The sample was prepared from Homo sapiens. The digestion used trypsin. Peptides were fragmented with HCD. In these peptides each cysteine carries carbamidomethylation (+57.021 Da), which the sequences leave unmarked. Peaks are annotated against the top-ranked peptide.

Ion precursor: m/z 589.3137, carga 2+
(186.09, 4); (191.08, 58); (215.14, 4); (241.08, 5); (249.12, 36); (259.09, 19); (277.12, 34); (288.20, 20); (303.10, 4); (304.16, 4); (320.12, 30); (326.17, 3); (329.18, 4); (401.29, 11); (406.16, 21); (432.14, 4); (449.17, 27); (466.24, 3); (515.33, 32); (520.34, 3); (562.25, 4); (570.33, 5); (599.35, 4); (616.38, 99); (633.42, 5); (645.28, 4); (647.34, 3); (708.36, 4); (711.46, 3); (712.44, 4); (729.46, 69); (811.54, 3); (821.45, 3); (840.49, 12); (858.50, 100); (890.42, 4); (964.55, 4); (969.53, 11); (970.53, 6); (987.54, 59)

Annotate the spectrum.
191.08: b1
215.14: int. LT
241.08: int. EE-H2O
259.09: int. EE
288.20: y2
320.12: b2
329.18: int. LTN
401.29: y3
449.17: b3
515.33: y4
562.25: b4
599.35: y5-NH3
616.38: y5
645.28: b5-H2O
711.46: y6-H2O
712.44: y6-NH3
729.46: y6
840.49: y7-H2O
858.50: y7
890.42: b7
969.53: y8-H2O
970.53: y8-NH3
987.54: y8

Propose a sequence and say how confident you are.
[Carbamyl]-FEELTNLIR
Confidence: almost certain

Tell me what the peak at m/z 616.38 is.
The signal at m/z 616.38 corresponds to y5, namely the last 5 residues (TNLIR), charge 1+.

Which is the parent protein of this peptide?
Eukaryotic translation initiation factor 3 subunit C-like protein (EIF3CL, B5ME19), residues 57 to 65; it is shared, with other genes numbering 1.

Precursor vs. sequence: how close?
Since the calculated m/z is 589.3142, the error works out to -0.9 ppm.